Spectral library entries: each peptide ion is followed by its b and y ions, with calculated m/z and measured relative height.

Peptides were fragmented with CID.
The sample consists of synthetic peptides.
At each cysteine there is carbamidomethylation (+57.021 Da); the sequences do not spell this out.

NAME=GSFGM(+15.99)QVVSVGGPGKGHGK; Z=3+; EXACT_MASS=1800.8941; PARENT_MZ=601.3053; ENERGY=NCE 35
M/Z;abundance;assignment
204.134;4;y2
292.129;10;b3
292.169;10;y6++
340.696;29;y7++
349.151;24;b4
369.206;14;y8++
397.717;31;y9++
398.215;27;y4
447.251;25;y10++
490.767;86;y11++
496.186;23;b5
526.310;21;y5
540.301;101;y12++
583.331;161;y6
589.836;269;y13++
624.245;8;b6
653.865;143;y14++
680.384;20;y7
727.383;169;y15++
731.361;2;b16++
737.405;22;y8
755.893;1000;y16++
794.427;34;y9
799.891;11;b17++
822.381;11;b8
828.402;22;b18++
829.428;294;y17++
893.495;4;y10
909.413;10;b9
980.527;6;y11
1008.482;3;b10
1065.503;2;b11
1079.596;1;y12
1178.664;2;y13

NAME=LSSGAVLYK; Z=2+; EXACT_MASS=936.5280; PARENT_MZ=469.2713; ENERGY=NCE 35
M/Z;abundance;assignment
147.113;17;y1
201.123;309;b2
261.668;4;y4++
288.155;10;b3
297.186;10;y5++
310.176;66;y2
345.177;5;b4
369.213;63;y7++
412.729;7;y8++
416.214;27;b5
423.260;60;y3
515.282;20;b6
522.329;63;y4
593.366;46;y5
628.366;28;b7
650.387;135;y6
737.419;1000;y7
791.430;39;b8
824.451;199;y8

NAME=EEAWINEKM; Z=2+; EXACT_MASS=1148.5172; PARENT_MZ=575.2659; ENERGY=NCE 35
M/Z;abundance;assignment
259.092;73;b2
261.123;14;y4++
278.153;79;y2
330.130;36;b3
407.196;112;y3
410.705;61;y6++
446.223;112;y7++
500.740;80;b8++
516.209;92;b4
521.239;868;y4
629.293;66;b5
634.323;1000;y5
743.336;28;b6
820.402;247;y6
872.378;42;b7
891.439;181;y7
1000.473;44;b8
1020.482;4;y8